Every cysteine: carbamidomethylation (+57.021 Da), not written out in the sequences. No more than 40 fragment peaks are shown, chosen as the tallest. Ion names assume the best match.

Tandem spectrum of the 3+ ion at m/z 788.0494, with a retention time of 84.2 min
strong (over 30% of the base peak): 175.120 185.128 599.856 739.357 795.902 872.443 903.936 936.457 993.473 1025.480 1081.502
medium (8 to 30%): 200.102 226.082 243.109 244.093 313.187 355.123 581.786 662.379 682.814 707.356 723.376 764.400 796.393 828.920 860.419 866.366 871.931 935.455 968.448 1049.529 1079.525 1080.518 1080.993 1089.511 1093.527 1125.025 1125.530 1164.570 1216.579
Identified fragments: 175.120 (y1); 185.128 (b2); 200.102 (int(AQ)); 226.082 (int(NE-H2O)); 243.109 (int(QN)); 244.093 (int(NE)); 313.187 (b3); 581.786 (y10^2+); 662.379 (y5); 682.814 (y12^2+); 707.356 (y13-CH4SO^2+); 739.357 (y13^2+); 795.902 (y14^2+); 860.419 (y15^2+); 871.931 (y16-CH4SO^2+); 903.936 (y16^2+); 936.457 (y17-CH4SO^2+); 968.448 (y17^2+); 1025.480 (y18^2+); 1080.993 (y19-NH3^2+); 1081.502 (y19-NH3^2+ M+1); 1089.511 (y19^2+); 1125.025 (y20^2+); 1125.530 (y20^2+ M+1)
ID: IAQNESELISDEAQGDM[Oxidation]ALRR
Certainty: 0.99
Theoretical neutral mass: 2361.1231 Da; Precursor mass error: +1.4 ppm; Bonds covered: 12 of 20; Source protein: Unconventional myosin-VI (Myo6, Q64331); Protein's organism: Mus musculus; Measured neutral mass: 2361.126 Da

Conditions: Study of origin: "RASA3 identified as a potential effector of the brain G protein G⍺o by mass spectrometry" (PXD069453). The sample material stems from Mus musculus. The study asks whether activated Gαo directly binds effector proteins in the brain. Gαo complexes were immunopurified from mouse brain lysates pretreated with GDP or GTPγS, with control IgG immunoprecipitations as negative controls, in triplicate, and analysed by LC-MS/MS to find proteins enriched with active Gαo. Sample conditions: material: whole brain lysate immunoprecipitate; treatment: control IgG IP; extract: gel plug in-gel tryptic digest. The peptides result from digestion with trypsin. Note that the instrument was Q Exactive Plus.